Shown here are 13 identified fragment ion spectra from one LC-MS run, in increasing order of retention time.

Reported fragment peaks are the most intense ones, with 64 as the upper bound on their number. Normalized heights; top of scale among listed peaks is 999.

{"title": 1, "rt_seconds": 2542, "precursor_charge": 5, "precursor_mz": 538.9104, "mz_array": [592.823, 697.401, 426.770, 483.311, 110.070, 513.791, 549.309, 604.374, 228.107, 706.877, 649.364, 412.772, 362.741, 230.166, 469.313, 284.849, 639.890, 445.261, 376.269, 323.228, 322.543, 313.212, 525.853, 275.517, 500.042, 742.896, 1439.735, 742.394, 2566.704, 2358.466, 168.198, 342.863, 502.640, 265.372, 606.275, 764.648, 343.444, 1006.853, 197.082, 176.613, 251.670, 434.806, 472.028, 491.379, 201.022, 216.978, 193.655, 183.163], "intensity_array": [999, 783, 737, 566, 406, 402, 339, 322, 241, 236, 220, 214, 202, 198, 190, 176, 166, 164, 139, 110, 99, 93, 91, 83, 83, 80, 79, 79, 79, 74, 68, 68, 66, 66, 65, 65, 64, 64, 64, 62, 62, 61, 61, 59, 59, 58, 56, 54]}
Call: (tmt)-K(tmt)HQLLEADISAHEDRLK(tmt)
Assignment confidence: secure, 99%
Order not fixed by the main ion series: K1-H2, L5-E6, E13-D14, R15-L16
Assigned peaks: 110.07 [immonium H], 230.17 [intact tag], 284.85 [b3 3+], 322.54 [b4 3+], 323.23 [y3 2+], 342.86 [y6 3+], 362.74 [b2 2+], 376.27 [y1], 426.77 [b3 2+], 445.26 [y5 2+], 483.31 [b4 2+], 513.79 [y6 2+], 549.31 [y7 2+], 592.82 [y8 2+], 604.37 [b6 2+], 639.89 [b7 2+], 649.36 [y9 2+], 697.40 [b8 2+], 706.88 [y10 2+], 742.39 [y11 2+], 742.90 [y11 2+ isotope]

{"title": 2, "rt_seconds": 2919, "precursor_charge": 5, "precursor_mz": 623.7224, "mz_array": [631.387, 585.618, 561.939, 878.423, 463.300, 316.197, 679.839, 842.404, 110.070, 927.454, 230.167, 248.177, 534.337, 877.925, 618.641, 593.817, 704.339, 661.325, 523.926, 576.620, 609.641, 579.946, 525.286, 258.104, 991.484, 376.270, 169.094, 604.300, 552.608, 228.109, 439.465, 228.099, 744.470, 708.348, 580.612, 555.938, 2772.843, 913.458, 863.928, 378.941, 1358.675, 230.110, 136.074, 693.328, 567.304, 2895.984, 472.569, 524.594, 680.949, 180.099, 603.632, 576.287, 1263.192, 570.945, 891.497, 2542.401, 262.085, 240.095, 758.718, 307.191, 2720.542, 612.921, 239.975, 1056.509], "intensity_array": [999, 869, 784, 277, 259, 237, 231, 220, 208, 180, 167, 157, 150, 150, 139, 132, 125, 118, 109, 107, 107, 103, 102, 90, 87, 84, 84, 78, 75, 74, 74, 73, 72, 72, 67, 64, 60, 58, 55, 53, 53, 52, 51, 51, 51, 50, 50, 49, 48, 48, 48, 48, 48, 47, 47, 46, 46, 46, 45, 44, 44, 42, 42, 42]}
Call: (tmt)-GRPAPGFHHGDGPGNAVQEIM(ox)IPASK(tmt)
Assignment confidence: secure, 99%
Order not fixed by the main ion series: G1-H8, G10-D11, P13-G14
Assigned peaks: 110.07 [immonium H], 169.09 [int(PA)], 230.11 [int(QE-CO)], 230.17 [intact tag], 240.10 [int(QE-H2O)], 258.10 [int(QE)], 307.19 [y4-H2O 2+], 316.20 [y4 2+], 376.27 [y1], 463.30 [y2], 472.57 [b12 3+], 523.93 [b14 3+], 525.29 [b8 2+], 534.34 [y3], 561.94 [b15 3+], 585.62 [b16 3+], 593.82 [b9 2+], 618.64 [b17 3+], 631.39 [y4], 661.33 [b18 3+], 679.84 [b11 2+], 704.34 [b19 3+], 708.35 [b12 2+], 744.47 [y5], 842.40 [b15 2+], 877.93 [b16 2+], 878.42 [b16 2+ isotope], 891.50 [y6], 927.45 [b17 2+], 991.48 [b18 2+], 1358.68 [b11]

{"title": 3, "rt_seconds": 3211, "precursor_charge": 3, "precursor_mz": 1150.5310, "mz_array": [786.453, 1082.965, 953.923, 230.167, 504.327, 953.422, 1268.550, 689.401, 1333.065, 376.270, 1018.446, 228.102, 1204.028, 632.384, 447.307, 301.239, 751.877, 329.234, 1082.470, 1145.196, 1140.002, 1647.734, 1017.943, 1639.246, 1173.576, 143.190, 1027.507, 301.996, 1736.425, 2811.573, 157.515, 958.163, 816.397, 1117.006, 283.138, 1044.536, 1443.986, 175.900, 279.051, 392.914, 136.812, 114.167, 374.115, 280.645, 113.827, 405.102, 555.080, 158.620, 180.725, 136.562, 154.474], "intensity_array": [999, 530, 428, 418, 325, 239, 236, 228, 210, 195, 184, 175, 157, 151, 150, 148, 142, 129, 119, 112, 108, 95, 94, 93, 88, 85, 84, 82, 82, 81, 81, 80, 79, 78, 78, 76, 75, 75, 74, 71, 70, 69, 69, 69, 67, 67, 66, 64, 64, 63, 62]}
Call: (tmt)-VTEGTIREEQEEC(cam)DEELEEEPGQGAK(tmt)
Assignment confidence: probable, 90%
Order not fixed by the main ion series: T2-D14
Assigned peaks: 230.17 [intact tag], 283.14 [int(PGQ)], 301.24 [a1], 329.23 [b1], 374.12 [int(DEE)], 376.27 [y1], 405.10 [int(EC(cam)D)], 447.31 [y2], 504.33 [y3], 632.38 [y4], 689.40 [y5], 786.45 [y6], 953.42 [b14 2+], 953.92 [b14 2+ isotope], 1017.94 [b15 2+], 1018.45 [b15 2+ isotope], 1027.51 [y8-NH3], 1044.54 [y8], 1082.47 [b16 2+], 1173.58 [y9]

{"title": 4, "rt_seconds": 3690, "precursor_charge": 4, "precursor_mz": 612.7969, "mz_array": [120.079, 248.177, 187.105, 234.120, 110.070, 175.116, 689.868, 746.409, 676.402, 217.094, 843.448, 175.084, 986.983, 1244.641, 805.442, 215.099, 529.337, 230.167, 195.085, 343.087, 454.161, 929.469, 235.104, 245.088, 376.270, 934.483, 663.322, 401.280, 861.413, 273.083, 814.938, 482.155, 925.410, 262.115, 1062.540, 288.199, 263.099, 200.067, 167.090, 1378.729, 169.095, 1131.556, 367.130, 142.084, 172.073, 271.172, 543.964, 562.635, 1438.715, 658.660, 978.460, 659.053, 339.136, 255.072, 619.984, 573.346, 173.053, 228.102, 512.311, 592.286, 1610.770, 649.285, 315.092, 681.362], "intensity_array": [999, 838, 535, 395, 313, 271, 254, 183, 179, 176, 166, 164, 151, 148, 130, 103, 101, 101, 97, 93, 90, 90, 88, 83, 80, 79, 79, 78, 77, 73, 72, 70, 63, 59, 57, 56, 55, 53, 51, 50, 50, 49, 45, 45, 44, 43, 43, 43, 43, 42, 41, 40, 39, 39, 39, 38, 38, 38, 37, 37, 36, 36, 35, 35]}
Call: (tmt)-NFDVDGDGHISQEEFQIIR
Assignment confidence: probable, 90%
Order not fixed by the main ion series: N1-S11
Assigned peaks: 110.07 [immonium H], 120.08 [immonium F], 175.12 [y1], 230.17 [intact tag], 271.17 [y2-NH3], 288.20 [y2], 367.13 [int(GDGH)], 401.28 [y3], 512.31 [y4-NH3], 529.34 [y4], 676.40 [y5], 805.44 [y6], 934.48 [y7], 1062.54 [y8], 1131.56 [y9-H2O], 1244.64 [y10-H2O], 1438.72 [y12-H2O], 1610.77 [y14-H2O]

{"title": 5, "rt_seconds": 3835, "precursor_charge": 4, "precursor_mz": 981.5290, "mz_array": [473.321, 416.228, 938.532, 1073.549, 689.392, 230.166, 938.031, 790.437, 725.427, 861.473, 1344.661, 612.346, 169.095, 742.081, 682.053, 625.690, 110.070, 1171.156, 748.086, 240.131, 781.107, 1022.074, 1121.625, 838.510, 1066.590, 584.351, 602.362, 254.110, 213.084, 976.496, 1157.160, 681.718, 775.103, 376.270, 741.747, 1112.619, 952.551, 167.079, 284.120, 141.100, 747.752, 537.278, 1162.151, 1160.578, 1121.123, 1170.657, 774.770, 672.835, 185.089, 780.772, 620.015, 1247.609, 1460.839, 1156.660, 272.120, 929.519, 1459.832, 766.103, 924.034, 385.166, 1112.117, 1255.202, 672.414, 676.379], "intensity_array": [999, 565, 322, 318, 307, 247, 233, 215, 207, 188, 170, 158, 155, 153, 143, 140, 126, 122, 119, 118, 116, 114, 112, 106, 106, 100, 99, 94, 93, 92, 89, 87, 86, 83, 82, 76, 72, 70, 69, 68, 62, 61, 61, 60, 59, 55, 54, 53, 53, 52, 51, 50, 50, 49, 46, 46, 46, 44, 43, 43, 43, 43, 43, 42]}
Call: (tmt)-ADPVLLNNHSNLK(tmt)PAPTVPAAPSSPDATSEPK(tmt)
Assignment confidence: secure, 99%
Order not fixed by the main ion series: A1-D2, P3-V4, H9-K13, P14-A15, P16-T17, P19-A21
Assigned peaks: 110.07 [immonium H], 141.10 [int(PA-CO)], 167.08 [int(PS-H2O)], 169.10 [int(PA)], 185.09 [int(PS)], 213.08 [int(DP)], 230.17 [intact tag], 240.13 [int(PAA)], 254.11 [int(PSS-H2O)], 272.12 [int(PSS)], 284.12 [int(PDA)], 376.27 [y1], 385.17 [int(PDAT)], 416.23 [b2], 473.32 [y2], 537.28 [y8 2+], 584.35 [y3-H2O], 602.36 [y3], 612.35 [b4], 625.69 [b13 3+], 672.41 [int(SNLK(tmt))], 672.84 [y11 2+], 681.72 [b15 3+], 682.05 [b15 3+ isotope], 689.39 [y4], 725.43 [b5], 747.75 [b17 3+], 748.09 [b17 3+ isotope], 780.77 [b18 3+], 781.11 [b18 3+ isotope], 790.44 [y5], 838.51 [b6], 861.47 [y6], 929.52 [b13-NH3 2+], 938.03 [b13 2+], 938.53 [b13 2+ isotope], 952.55 [b7], 976.50 [y7], 1022.07 [b15 2+], 1066.59 [b8], 1073.55 [y8], 1112.12 [b17-H2O 2+], 1112.62 [b17-NH3 2+], 1121.12 [b17 2+], 1121.63 [b17 2+ isotope], 1160.58 [y9], 1162.15 [b18-NH3 2+], 1170.66 [b18 2+], 1171.16 [b18 2+ isotope], 1247.61 [y10], 1344.66 [y11]

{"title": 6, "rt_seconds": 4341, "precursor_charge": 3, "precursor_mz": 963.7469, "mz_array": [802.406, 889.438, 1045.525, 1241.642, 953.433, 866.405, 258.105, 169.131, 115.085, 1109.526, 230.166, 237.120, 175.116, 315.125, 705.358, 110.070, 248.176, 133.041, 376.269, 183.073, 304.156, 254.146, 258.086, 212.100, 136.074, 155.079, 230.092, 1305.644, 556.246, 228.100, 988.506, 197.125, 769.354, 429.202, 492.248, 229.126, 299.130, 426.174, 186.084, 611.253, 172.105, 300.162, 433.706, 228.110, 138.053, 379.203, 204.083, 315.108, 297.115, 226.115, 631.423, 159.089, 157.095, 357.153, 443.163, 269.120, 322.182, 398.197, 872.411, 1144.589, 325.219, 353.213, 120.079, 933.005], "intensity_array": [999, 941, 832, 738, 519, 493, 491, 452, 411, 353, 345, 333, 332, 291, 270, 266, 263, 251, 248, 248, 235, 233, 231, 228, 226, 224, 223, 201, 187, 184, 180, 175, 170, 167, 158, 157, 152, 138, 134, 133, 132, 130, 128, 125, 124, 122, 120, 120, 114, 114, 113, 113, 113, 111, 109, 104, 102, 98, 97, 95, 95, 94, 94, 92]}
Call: (ac)-SAGGPC(cam)PAGAGGGPGGSSC(cam)PVGVSPGGVSM(ox)FR
Assignment confidence: probable, 90%
Order not fixed by the main ion series: S1-G3, P5-C19, P20-V21, G22-V23, G26-V28, S29-M30
Assigned peaks: 120.08 [immonium F], 133.04 [immonium C(cam)], 175.12 [y1], 183.07 [b2-H2O], 186.08 [int(AGG)], 212.10 [int(GGP)], 226.12 [int(PAG)], 254.15 [int(PVG)], 258.11 [b3], 269.12 [int(GGGP)], 297.12 [b4-H2O], 299.13 [int(PGGS)], 315.11 [int(GPC(cam))], 315.13 [b4], 322.18 [y2], 353.21 [int(PVGV)], 357.15 [int(C(cam)PV)], 398.20 [int(PGGVS)], 426.17 [int(PC(cam)PA)], 433.71 [y8 2+], 492.25 [y4-CH4SO], 556.25 [y4], 705.36 [y7-CH4SO], 769.35 [y7], 802.41 [y8-CH4SO], 866.41 [y8], 889.44 [y9-CH4SO], 953.43 [y9], 988.51 [y10-CH4SO], 1045.53 [y11-CH4SO], 1109.53 [y11], 1144.59 [y12-CH4SO], 1241.64 [y13-CH4SO], 1305.64 [y13]

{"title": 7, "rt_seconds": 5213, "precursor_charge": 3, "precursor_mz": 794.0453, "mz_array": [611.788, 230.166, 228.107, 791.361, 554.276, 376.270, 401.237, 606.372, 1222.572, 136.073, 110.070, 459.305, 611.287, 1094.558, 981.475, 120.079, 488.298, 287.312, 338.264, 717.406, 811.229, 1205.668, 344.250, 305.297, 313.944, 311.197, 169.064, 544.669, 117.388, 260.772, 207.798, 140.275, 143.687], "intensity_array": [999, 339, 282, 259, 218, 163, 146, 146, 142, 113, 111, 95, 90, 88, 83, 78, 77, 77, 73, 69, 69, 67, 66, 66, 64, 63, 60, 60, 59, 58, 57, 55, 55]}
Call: (tmt)-DRSQLYDDLMDEFM(ox)K(tmt)
Assignment confidence: probable, 85%
Order not fixed by the main ion series: D1-D7, L9-D11, E12-M14
Assigned peaks: 120.08 [immonium F], 136.07 [immonium Y], 230.17 [intact tag], 376.27 [y1], 459.31 [y2-CH4SO], 554.28 [b7 2+], 606.37 [y3-CH4SO], 611.79 [b8 2+], 791.36 [b11 2+], 981.48 [y6-CH4SO], 1094.56 [y7-CH4SO], 1222.57 [b8]

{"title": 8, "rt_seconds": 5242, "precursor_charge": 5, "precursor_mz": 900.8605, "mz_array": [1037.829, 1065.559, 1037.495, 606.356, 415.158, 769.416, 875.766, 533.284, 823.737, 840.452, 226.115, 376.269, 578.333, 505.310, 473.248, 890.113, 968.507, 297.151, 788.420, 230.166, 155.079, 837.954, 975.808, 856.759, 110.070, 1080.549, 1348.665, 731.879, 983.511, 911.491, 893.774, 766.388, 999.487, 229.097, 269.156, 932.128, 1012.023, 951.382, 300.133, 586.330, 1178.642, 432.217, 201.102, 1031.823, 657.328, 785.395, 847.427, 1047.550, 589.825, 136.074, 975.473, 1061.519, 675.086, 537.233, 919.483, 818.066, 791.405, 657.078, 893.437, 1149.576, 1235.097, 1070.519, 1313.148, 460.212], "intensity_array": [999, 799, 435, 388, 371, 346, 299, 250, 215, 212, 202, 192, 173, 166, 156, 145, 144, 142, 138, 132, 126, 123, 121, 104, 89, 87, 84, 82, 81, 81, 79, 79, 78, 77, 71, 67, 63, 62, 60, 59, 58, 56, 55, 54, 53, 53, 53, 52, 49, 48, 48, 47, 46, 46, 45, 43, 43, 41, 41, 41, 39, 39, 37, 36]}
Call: (tmt)-QDLPK(tmt)DC(cam)FIVYQGHHGDVGAPMADVILPGAAYTEK(tmt)
Assignment confidence: secure, 99%
Order not fixed by the main ion series: Q1-D2, P4-D6, C7-F8, P21-M22, A23-D24
Assigned peaks: 110.07 [immonium H], 136.07 [immonium Y], 155.08 [int(PG)], 201.10 [int(PM-CO)], 226.12 [int(GAP)], 229.10 [int(PM)], 230.17 [intact tag], 297.15 [int(PGAA)], 300.13 [int(APM)], 376.27 [y1], 415.16 [int(PMAD)], 460.21 [int(PGAAY)], 473.25 [b2], 505.31 [y2], 533.28 [y8 2+], 578.33 [b6 2+], 586.33 [b3], 589.83 [y9 2+], 606.36 [y3], 731.88 [b8 2+], 766.39 [b15 3+], 769.42 [y4], 785.40 [b16 3+], 788.42 [b9 2+], 823.74 [b17 3+], 837.95 [b10 2+], 840.45 [y5], 856.76 [b18 3+], 875.77 [b19 3+], 911.49 [y6], 919.48 [b11 2+], 968.51 [y7], 975.47 [b22 3+], 975.81 [y26 3+], 983.51 [b12 2+], 1012.02 [b13 2+], 1037.50 [b24 3+], 1037.83 [b24 3+ isotope], 1047.55 [y8-H2O], 1065.56 [y8], 1070.52 [b25 3+], 1080.55 [b14 2+], 1178.64 [y9], 1235.10 [b17 2+], 1313.15 [b19 2+], 1348.67 [b20 2+]

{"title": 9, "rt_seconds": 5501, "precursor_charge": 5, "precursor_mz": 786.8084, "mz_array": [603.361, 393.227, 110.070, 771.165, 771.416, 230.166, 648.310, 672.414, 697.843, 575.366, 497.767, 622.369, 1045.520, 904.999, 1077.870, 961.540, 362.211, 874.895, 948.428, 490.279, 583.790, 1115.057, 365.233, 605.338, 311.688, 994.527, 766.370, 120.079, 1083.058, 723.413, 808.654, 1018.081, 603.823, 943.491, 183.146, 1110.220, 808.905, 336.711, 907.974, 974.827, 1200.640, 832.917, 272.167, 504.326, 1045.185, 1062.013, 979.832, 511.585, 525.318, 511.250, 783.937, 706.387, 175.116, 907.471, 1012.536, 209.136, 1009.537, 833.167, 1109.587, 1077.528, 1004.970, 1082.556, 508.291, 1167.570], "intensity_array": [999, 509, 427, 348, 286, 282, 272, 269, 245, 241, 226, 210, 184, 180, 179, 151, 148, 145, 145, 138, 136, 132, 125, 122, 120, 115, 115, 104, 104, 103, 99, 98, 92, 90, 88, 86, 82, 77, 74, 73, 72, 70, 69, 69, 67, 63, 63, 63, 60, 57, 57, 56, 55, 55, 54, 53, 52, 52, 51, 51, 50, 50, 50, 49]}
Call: (tmt)-YPIPPPDAK(tmt)ELELLFGC(cam)HVEGDAAETPPRPR
Assignment confidence: secure, 99%
Order not fixed by the main ion series: P6-D7, A8-E10, L11-E12, G16-C17, G21-D22, A23-E25, P28-R29
Assigned peaks: 110.07 [immonium H], 120.08 [immonium F], 175.12 [y1], 230.17 [intact tag], 272.17 [y2], 311.69 [y5 2+], 362.21 [y6 2+], 365.23 [a1], 393.23 [b1], 490.28 [b2], 497.77 [y9 2+], 508.29 [y4-NH3], 511.25 [y14 3+], 511.59 [y14 3+ isotope], 525.32 [y4], 575.37 [a3], 583.79 [y11 2+], 603.36 [b3], 605.34 [y5-NH3], 622.37 [y5], 648.31 [y12 2+], 697.84 [y13 2+], 706.39 [y6-NH3], 723.41 [y6], 766.37 [y14 2+], 783.94 [b10 2+], 874.90 [y16 2+], 905.00 [b12 2+], 948.43 [y17 2+], 961.54 [b13 2+], 994.53 [y9], 1004.97 [y18 2+], 1009.54 [b7], 1018.08 [b14 2+], 1045.19 [y26 3+], 1045.52 [y26 3+ isotope], 1077.53 [y27 3+], 1077.87 [y27 3+ isotope]

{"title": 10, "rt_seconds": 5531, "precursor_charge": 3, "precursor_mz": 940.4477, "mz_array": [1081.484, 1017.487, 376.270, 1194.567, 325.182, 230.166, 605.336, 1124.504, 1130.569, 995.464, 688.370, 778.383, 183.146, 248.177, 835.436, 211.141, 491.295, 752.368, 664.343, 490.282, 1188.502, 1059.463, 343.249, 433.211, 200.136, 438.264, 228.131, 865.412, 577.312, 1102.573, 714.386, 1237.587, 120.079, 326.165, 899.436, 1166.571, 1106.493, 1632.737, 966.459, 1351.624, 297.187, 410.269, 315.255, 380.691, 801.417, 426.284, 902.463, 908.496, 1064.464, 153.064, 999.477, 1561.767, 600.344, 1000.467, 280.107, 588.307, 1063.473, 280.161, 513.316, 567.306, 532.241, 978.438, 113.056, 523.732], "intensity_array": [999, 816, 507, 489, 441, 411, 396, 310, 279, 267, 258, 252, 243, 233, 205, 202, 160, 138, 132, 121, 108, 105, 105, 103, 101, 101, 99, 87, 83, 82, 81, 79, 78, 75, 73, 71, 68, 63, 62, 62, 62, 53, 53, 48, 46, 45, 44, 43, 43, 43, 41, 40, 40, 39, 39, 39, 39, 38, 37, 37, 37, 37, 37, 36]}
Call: (tmt)-LM(ox)SSNSTDLPLNIEC(cam)FM(ox)NDK(tmt)
Assignment confidence: secure, 99%
Order not fixed by the main ion series: P10-I13
Assigned peaks: 120.08 [immonium F], 183.15 [int(LP-CO)], 200.14 [int(LN-CO)], 211.14 [int(LP)], 228.13 [int(LN)], 230.17 [intact tag], 315.26 [a1], 325.18 [int(PLN)], 326.17 [int(DLP)], 343.25 [b1], 376.27 [y1], 426.28 [b2-CH4SO], 438.26 [int(LPLN)], 490.28 [b2], 491.30 [y2], 513.32 [b3-CH4SO], 567.31 [int(PLNIE)], 577.31 [b3], 588.31 [y3-NH3], 600.34 [b4-CH4SO], 605.34 [y3], 664.34 [b4], 688.37 [y4-CH4SO], 714.39 [b5-CH4SO], 752.37 [y4], 778.38 [b5], 801.42 [b6-CH4SO], 835.44 [y5-CH4SO], 865.41 [b6], 899.44 [y5], 902.46 [b7-CH4SO], 966.46 [b7], 995.46 [y6-CH4SO], 1017.49 [b8-CH4SO], 1059.46 [y6], 1063.47 [b8-H2O], 1064.46 [b8-NH3], 1081.48 [b8], 1124.50 [y7-CH4SO], 1130.57 [b9-CH4SO], 1166.57 [a9], 1188.50 [y7], 1194.57 [b9], 1237.59 [y8-CH4SO], 1351.62 [y9-CH4SO], 1561.77 [y11-CH4SO]

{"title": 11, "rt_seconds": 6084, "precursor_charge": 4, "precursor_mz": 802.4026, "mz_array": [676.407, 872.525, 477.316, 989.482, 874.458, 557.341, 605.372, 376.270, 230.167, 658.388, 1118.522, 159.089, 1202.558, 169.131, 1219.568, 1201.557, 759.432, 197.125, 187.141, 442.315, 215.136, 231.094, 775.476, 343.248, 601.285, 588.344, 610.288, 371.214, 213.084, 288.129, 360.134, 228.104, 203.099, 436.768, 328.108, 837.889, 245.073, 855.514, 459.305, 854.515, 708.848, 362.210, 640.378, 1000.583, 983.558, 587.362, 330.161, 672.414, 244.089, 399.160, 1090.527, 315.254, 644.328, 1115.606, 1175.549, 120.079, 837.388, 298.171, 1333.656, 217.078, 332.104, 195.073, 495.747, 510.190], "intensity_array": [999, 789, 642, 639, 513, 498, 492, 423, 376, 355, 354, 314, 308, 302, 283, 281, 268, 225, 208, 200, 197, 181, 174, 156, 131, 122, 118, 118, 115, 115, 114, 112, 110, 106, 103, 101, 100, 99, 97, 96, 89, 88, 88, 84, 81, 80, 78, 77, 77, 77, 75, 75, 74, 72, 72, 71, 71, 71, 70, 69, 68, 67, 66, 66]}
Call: (tmt)-IVDTTDDETLTEEWTLDQPVAQTK(tmt)
Assignment confidence: secure, 99%
Order not fixed by the main ion series: L10-L16
Assigned peaks: 159.09 [immonium W], 169.13 [int(PV-CO)], 187.14 [int(TL-CO)], 197.13 [int(PV)], 203.10 [int(TT)], 213.08 [int(ET-H2O)], 215.14 [int(TL)], 217.08 [int(DT)], 230.17 [intact tag], 231.09 [int(ET)], 244.09 [int(DQ)], 245.07 [int(DE)], 288.13 [int(WT)], 315.25 [a1], 330.16 [int(TLD)], 332.10 [int(TDD)], 343.25 [b1], 360.13 [int(TEE)], 376.27 [y1], 436.77 [y6 2+], 442.32 [b2], 459.31 [y2-H2O], 477.32 [y2], 557.34 [b3], 587.36 [y3-H2O], 588.34 [y3-NH3], 605.37 [y3], 640.38 [b4-H2O], 658.39 [b4], 676.41 [y4], 759.43 [b5], 775.48 [y5], 854.52 [y6-H2O], 855.51 [y6-H2O isotope], 872.53 [y6], 874.46 [b6], 983.56 [y7-NH3], 989.48 [b7], 1000.58 [y7], 1090.53 [a8], 1115.61 [y8], 1118.52 [b8], 1201.56 [b9-H2O], 1202.56 [b9-H2O isotope], 1219.57 [b9]

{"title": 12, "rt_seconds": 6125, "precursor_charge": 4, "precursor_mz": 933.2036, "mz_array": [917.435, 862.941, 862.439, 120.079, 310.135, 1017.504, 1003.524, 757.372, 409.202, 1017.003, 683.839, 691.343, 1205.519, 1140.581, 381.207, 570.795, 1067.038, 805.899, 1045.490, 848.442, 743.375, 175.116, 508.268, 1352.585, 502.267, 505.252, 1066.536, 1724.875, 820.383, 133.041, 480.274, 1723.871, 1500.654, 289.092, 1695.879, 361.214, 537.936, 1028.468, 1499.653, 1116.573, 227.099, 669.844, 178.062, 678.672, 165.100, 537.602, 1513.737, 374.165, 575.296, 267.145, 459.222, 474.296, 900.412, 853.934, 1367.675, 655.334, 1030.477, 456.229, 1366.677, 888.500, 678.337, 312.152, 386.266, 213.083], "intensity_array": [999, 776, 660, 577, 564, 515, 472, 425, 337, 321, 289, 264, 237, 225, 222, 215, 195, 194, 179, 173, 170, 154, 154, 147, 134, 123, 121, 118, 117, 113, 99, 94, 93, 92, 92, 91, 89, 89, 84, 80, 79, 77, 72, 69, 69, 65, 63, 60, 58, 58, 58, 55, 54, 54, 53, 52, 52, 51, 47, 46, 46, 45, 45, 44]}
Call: (tmt)-RYPLEDHPEFPLPPDVVFFC(cam)QPEGC(cam)LSVR
Assignment confidence: secure, 99%
Order not fixed by the main ion series: Y2-E5, P8-E9, P13-D15, G24-C25, S27-V28
Assigned peaks: 120.08 [immonium F], 133.04 [immonium C(cam)], 175.12 [y1], 213.08 [int(PD)], 227.10 [int(PE)], 289.09 [int(C(cam)Q)], 310.14 [int(PPD)], 312.15 [int(PDV)], 361.21 [y3], 374.17 [int(PEF)], 386.27 [b1], 409.20 [int(PPDV)], 456.23 [b9 3+], 459.22 [y8 2+], 474.30 [y4], 502.27 [b6 2+], 505.25 [b10 3+], 508.27 [int(PPDVV)], 537.60 [b11 3+], 537.94 [b11 3+ isotope], 570.80 [b7 2+], 575.30 [b12 3+], 655.33 [int(PPDVVF)], 678.34 [b15 3+], 678.67 [b15 3+ isotope], 683.84 [b9 2+], 691.34 [y6], 757.37 [b10 2+], 805.90 [b11 2+], 820.38 [y7], 853.93 [b12-NH3 2+], 862.44 [b12 2+], 862.94 [b12 2+ isotope], 888.50 [b5], 900.41 [y8-NH3], 917.44 [y8], 1003.52 [b6], 1017.00 [b15 2+], 1017.50 [b15 2+ isotope], 1028.47 [y9-NH3], 1045.49 [y9], 1066.54 [b16 2+], 1067.04 [b16 2+ isotope], 1140.58 [b7], 1205.52 [y10], 1352.59 [y11], 1366.68 [b9], 1367.68 [b9 isotope], 1499.65 [y12], 1500.65 [y12 isotope], 1513.74 [b10], 1695.88 [a12], 1723.87 [b12], 1724.88 [b12 isotope]

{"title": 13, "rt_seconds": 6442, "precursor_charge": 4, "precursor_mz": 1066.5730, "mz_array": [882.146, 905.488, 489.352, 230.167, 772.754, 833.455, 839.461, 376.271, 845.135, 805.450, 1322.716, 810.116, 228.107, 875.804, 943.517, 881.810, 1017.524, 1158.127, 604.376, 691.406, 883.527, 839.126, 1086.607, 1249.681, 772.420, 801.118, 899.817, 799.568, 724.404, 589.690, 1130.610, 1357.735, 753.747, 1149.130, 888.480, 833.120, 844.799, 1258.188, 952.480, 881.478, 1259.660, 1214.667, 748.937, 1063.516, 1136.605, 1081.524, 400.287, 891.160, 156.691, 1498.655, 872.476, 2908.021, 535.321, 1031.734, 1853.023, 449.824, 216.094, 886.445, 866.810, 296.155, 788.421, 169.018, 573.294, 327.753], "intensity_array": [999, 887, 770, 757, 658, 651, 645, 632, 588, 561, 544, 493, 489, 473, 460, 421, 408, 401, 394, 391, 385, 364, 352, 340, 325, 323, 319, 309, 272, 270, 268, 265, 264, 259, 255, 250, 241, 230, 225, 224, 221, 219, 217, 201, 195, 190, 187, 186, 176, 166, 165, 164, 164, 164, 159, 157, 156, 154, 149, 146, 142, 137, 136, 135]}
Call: (tmt)-IVK(tmt)PNGEK(tmt)PDEFESGISQALLELEM(ox)NSDLK(tmt)
Assignment confidence: secure, 99%
Order not fixed by the main ion series: I1-K3, P4-D10, E11-E13, S14-G15, L20-L23
Assigned peaks: 216.09 [int(SQ)], 230.17 [intact tag], 376.27 [y1], 400.29 [b3 2+], 489.35 [y2], 604.38 [y3], 691.41 [y4], 724.40 [b13 3+], 772.42 [b15 3+], 772.75 [b15 3+ isotope], 788.42 [y5-NH3], 799.57 [b3], 805.45 [y5], 810.12 [b16 3+], 839.13 [b17 3+], 839.46 [b17 3+ isotope], 881.81 [b18 3+], 882.15 [b18 3+ isotope], 883.53 [b10 2+], 888.48 [y6-CH4SO], 905.49 [b19 3+], 952.48 [y6], 1017.52 [y7-CH4SO], 1063.52 [y7-H2O], 1081.52 [y7], 1130.61 [y8-CH4SO], 1149.13 [b15-H2O 2+], 1158.13 [b15 2+], 1214.67 [b16 2+], 1249.68 [b17-NH3 2+], 1258.19 [b17 2+], 1357.74 [b19 2+]

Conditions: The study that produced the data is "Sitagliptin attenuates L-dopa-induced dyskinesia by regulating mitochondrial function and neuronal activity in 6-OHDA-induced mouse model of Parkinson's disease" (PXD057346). Species of origin: Mus musculus. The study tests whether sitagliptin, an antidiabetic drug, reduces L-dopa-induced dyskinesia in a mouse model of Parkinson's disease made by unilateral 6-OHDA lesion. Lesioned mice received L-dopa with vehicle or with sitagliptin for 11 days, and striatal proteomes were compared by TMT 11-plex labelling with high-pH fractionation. Sample details: run type: fraction series; material: striatum; mixed conditions: vehicle + L-dopa and sitagliptin + L-dopa; fraction: fraction 05. Peptides were generated by digestion with trypsin. Fragmentation: HCD; instrument: Orbitrap Exploris 240.